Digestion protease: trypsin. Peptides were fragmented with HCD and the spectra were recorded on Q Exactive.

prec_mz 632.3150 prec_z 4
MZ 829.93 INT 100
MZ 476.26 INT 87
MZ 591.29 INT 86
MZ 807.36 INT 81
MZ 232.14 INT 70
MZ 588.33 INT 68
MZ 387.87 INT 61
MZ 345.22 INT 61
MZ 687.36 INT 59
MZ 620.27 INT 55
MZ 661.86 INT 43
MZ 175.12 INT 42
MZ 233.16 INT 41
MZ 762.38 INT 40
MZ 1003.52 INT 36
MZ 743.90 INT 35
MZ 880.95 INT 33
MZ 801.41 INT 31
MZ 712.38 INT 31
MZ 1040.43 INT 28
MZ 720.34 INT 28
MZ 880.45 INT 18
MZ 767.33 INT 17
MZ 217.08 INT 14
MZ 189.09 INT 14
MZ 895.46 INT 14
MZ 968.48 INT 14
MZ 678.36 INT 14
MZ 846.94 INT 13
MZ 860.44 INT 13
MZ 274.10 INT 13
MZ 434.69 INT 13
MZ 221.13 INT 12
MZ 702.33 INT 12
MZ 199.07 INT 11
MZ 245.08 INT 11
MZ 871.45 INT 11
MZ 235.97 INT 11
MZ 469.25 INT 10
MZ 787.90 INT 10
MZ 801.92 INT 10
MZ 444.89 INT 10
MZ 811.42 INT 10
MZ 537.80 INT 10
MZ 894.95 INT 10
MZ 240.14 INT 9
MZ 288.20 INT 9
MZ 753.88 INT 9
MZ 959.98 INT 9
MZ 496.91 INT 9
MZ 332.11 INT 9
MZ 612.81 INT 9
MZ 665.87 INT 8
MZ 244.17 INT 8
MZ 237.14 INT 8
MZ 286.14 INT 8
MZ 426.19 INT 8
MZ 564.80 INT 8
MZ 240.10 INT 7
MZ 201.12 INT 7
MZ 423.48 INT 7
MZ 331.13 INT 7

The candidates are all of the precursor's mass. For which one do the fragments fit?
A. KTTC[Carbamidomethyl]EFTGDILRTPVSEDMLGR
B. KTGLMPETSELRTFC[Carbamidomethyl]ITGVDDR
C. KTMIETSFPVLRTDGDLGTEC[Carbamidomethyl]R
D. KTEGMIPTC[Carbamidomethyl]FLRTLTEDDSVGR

Answer: A
The b and y ion matches total 19 for A, 1 for B, 1 for C and 2 for D.

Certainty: confident, 99%
Peaks accounted for:
mz,ion
175.12,y1
189.09,int. SE-CO
199.07,int. SE-H2O
217.08,int. SE
232.14,y2
245.08,int. ED
274.10,int. TGD
286.14,int. GDI
332.11,int. SED
345.22,y3
426.19,b7-NH3++
434.69,b7++
476.26,y4
591.29,y5
620.27,b5
678.36,y12-H2O++
687.36,y12++
702.33,y6-H2O
720.34,y6
743.90,y13++
762.38,b13++
767.33,b6
801.41,y14++
807.36,y7
829.93,y15++
860.44,b15++
871.45,y16-H2O++
880.45,y16++
880.95,y16++ iso1
894.95,b16-H2O++
968.48,b17++
1040.43,b9